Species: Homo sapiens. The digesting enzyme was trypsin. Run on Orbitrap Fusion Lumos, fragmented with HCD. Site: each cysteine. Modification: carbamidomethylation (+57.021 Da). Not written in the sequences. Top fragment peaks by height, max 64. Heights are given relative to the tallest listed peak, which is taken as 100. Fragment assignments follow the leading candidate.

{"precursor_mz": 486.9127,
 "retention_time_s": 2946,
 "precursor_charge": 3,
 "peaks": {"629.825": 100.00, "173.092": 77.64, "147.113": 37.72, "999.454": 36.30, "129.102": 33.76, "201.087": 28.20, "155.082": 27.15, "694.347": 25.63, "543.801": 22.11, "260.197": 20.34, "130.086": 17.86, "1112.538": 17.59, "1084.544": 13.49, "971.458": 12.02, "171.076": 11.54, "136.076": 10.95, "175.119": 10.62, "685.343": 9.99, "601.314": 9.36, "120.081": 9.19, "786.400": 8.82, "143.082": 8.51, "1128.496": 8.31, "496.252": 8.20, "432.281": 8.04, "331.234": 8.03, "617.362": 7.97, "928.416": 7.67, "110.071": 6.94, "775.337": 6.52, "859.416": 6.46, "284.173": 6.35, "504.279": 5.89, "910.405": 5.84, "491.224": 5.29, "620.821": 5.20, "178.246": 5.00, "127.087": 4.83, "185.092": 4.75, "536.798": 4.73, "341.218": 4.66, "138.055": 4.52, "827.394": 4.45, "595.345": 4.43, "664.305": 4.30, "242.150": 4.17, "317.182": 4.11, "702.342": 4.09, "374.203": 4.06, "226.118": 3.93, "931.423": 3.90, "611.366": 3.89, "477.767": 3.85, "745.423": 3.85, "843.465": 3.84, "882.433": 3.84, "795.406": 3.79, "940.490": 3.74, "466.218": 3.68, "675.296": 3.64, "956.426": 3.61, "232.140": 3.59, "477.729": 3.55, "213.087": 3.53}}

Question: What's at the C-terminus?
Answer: K, lysine.

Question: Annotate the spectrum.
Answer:
y1 +K	147.113
y2 +L	260.197
y3 +A	331.234
y4 +T	432.281
y5 +Y	595.345
y7 +FT	843.465
y9++ +SR	543.801
y10++ +N[+0.9840]	601.314
y11++ +G	629.825
y12++ +E	694.347
b2 +AE	201.087
b10	1128.496
y1-H2O	129.102
y1-NH3	130.086
y11-H2O++	620.821
y12-H2O++	685.343
a2	173.092
imm F	120.081
imm Y	136.076

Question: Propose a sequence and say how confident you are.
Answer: AEGN[+0.9840]SRFTYTALK
Chance of being right: 0.99

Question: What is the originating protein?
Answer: Collagen alpha-1(II) chain (COL2A1, P02458), residues 1423 to 1435.